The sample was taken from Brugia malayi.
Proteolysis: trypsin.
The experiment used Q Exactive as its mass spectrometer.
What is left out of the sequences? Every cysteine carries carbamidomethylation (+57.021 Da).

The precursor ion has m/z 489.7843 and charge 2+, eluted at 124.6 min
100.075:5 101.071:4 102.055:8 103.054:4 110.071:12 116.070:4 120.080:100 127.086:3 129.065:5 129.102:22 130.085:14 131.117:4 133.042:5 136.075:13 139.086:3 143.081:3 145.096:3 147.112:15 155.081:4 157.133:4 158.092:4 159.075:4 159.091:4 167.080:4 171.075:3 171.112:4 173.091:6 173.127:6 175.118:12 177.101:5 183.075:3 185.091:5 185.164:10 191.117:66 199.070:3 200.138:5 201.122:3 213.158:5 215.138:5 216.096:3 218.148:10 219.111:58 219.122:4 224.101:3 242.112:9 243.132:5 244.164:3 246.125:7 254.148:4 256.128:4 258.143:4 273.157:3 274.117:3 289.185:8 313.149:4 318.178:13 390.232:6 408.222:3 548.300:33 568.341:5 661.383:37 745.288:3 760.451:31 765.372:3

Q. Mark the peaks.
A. [(147.112, "y1"), (218.148, "y2"), (289.185, "y3"), (390.232, "y4"), (548.300, "y6"), (661.383, "y7"), (760.451, "y8"), (219.111, "b2"), (318.178, "b3"), (129.102, "y1-H2O"), (130.085, "y1-NH3"), (200.138, "y2-H2O"), (201.122, "y2-NH3"), (191.117, "a2"), (143.081, "int AA"), (145.096, "int TA-CO"), (155.081, "int TA-H2O"), (159.075, "int GT"), (171.112, "int LG"), (173.091, "int TA"), (185.164, "int VL-CO"), (213.158, "int VL"), (120.080, "Imm-F")]

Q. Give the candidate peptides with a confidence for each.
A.
* AFVLGTTAAK 0.99

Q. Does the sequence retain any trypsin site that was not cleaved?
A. Zero missed sites.

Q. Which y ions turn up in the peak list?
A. y1, y2, y3, y4, y6, y7 and y8.